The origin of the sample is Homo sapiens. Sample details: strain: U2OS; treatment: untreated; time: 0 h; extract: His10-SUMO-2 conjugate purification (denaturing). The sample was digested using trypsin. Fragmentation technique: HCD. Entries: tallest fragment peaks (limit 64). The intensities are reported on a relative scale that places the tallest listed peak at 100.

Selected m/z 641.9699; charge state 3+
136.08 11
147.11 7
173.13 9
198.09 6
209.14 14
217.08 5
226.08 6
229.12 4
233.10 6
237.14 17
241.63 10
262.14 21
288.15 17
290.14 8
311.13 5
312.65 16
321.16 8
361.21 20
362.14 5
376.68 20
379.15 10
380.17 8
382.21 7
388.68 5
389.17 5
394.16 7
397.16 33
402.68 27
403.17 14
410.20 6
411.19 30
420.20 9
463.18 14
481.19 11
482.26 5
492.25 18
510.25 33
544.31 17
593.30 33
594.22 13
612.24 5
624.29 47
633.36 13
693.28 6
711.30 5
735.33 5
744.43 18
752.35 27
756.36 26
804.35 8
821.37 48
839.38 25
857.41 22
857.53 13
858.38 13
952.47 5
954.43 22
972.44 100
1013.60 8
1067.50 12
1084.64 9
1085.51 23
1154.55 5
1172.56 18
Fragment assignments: 136.08 -> immonium Y; 147.11 -> y1; 209.14 -> a2; 217.08 -> DT internal; 229.12 -> ID internal; 233.10 -> TM internal; 237.14 -> b2; 262.14 -> y2; 288.15 -> y5-H2O²⁺; 312.65 -> b5²⁺; 361.21 -> y3; 376.68 -> b6²⁺; 379.15 -> b3-H2O; 397.16 -> b3; 411.19 -> b7-H2O²⁺; 420.20 -> b7²⁺; 481.19 -> DTYT internal; 482.26 -> a4; 492.25 -> y4; 510.25 -> b4; 593.30 -> y5; 624.29 -> b5; 735.33 -> b6-NH3; 752.35 -> b6; 756.36 -> y6; 821.37 -> b7-H2O; 839.38 -> b7; 857.41 -> y7; 952.47 -> b8; 954.43 -> y8-H2O; 972.44 -> y8; 1067.50 -> b9; 1154.55 -> y10-H2O; 1172.56 -> y10
Assignment: HVC(+57.02)LNQSIDTYTMVDK, 0.99
Molecular formula: C81H130N22O28S2 | Precursor mass error: +0.6 ppm | Bonds covered: 14 of 15 | Organism: Homo sapiens | Neutral mass: 1922.888 Da | Order not fixed by the main ion series: H1-V2